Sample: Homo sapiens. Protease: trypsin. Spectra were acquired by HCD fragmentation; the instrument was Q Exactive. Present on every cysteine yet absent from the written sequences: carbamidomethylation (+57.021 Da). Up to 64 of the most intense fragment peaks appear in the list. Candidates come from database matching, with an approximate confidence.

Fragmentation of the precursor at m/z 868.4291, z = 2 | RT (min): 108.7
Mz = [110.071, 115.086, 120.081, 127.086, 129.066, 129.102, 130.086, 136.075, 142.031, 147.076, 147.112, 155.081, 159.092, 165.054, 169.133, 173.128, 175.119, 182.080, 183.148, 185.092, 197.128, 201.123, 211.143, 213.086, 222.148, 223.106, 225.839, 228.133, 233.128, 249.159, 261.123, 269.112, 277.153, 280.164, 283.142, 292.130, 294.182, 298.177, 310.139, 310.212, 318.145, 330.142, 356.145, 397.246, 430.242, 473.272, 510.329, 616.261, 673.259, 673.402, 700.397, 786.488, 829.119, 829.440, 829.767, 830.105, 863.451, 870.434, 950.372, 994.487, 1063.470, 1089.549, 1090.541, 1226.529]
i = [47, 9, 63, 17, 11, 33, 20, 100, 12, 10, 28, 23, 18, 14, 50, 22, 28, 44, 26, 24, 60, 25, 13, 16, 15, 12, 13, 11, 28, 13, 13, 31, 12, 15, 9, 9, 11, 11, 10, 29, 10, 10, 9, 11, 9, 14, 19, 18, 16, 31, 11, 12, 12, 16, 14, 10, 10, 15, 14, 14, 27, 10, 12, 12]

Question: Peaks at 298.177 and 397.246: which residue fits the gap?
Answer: The gap is 99.069, which matches valine (V), residue mass 99.068.

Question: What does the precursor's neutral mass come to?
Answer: The calculation (m/z − 1.00728) × 2 returns 1734.844 Da.

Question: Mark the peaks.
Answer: 136.075 is immonium Y, 173.128 is a2, 182.080 is y1, 201.123 is b2, 269.112 is y2, 280.164 is b3-H2O, 298.177 is b3, 310.212 is internal PVL, 318.145 is internal YGP, 356.145 is y3, 397.246 is b4, 473.272 is internal PVLY, 510.329 is b5, 616.261 is y5, 673.402 is b6, 786.488 is b7, 950.372 is y8, 1063.470 is y9, 1226.529 is y10

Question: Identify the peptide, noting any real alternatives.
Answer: VTPVLYLNYGPYSSY (almost certain, 99%)